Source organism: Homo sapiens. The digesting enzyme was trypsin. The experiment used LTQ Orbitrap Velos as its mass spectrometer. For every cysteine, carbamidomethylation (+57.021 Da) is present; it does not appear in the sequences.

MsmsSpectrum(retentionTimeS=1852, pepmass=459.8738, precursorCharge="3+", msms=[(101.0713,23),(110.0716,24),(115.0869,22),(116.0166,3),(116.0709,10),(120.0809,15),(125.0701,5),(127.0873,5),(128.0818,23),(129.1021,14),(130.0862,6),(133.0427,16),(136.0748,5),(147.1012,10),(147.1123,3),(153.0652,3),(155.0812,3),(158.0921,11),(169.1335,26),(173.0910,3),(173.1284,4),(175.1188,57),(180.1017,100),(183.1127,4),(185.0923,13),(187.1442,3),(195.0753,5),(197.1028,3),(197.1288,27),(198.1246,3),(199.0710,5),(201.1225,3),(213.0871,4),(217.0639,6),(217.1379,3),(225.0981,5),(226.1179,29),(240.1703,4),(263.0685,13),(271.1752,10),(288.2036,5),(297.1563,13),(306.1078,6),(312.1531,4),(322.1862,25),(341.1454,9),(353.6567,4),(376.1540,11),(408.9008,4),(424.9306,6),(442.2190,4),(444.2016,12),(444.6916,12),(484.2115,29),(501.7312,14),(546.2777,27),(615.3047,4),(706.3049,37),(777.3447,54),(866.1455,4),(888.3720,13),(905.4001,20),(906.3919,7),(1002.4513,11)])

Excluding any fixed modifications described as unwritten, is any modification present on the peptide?
Yep: oxidation on M2.

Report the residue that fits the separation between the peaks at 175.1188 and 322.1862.
Difference 147.0674, in line with phenylalanine (F) (residue mass 147.0684).

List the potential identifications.
LM(ox)DPQACSHFR
Match probability: 99%

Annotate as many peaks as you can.
* 101.0713 = imm Q
* 110.0716 = imm H
* 120.0809 = imm F
* 133.0427 = imm C(cam)
* 158.0921 = y(1)-NH3
* 175.1188 = y(1)
* 185.0923 = internal DP-CO
* 197.1028 = internal SH-CO
* 197.1288 = b(2)-CH4SO
* 198.1246 = internal PQ-CO
* 213.0871 = internal DP
* 225.0981 = internal SH
* 226.1179 = internal PQ
* 263.0685 = internal M(ox)D
* 297.1563 = internal PQA
* 312.1531 = b(3)-CH4SO
* 322.1862 = y(2)
* 341.1454 = internal DPQ
* 353.6567 = y(5)^2+
* 376.1540 = b(3)
* 442.2190 = y(3)-NH3
* 444.2016 = y(7)-H2O^2+
* 444.6916 = y(7)-NH3^2+
* 501.7312 = y(8)^2+
* 546.2777 = y(4)
* 706.3049 = y(5)
* 777.3447 = y(6)
* 888.3720 = y(7)-NH3
* 905.4001 = y(7)
* 1002.4513 = y(8)

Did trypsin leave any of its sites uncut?
No missed cleavages.

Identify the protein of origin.
Chymase (CMA1, P23946), residues 169 to 179.